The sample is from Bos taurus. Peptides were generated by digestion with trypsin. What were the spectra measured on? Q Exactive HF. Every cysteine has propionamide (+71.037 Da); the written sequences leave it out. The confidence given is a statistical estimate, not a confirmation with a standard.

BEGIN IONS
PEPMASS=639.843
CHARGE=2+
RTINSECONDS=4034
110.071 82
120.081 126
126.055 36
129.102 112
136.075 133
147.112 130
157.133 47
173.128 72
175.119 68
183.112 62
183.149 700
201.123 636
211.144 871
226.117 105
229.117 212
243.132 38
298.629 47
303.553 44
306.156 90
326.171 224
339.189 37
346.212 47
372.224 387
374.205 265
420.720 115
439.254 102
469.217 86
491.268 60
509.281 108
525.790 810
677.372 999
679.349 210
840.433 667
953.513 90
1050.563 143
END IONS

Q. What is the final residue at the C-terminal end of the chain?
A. That is lysine (K).

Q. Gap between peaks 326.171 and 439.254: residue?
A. Subtraction gives 113.083, which matches the residue mass of leucine or isoleucine (L/I) (113.084).

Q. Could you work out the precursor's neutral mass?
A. M = (m/z − 1.00728) × 2 = 1277.671 Da.

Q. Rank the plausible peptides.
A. DLPLYPAHPQK
Probability: 0.99

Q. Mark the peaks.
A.
110.071: immonium H
129.102: y1-H2O
136.075: immonium Y
147.112: y1
183.149: int(LP-CO)
201.123: a2
211.144: int(LP)
226.117: int(PQ)
229.117: b2
306.156: int(PAH)
326.171: b3
339.189: y6²⁺
372.224: y3
374.205: int(PLY)
420.720: y7²⁺
439.254: b4
469.217: int(YPAH)
491.268: y4-H2O
509.281: y4
525.790: y9²⁺
677.372: y6
679.349: int(PLYPAH)
840.433: y7
953.513: y8
1050.563: y9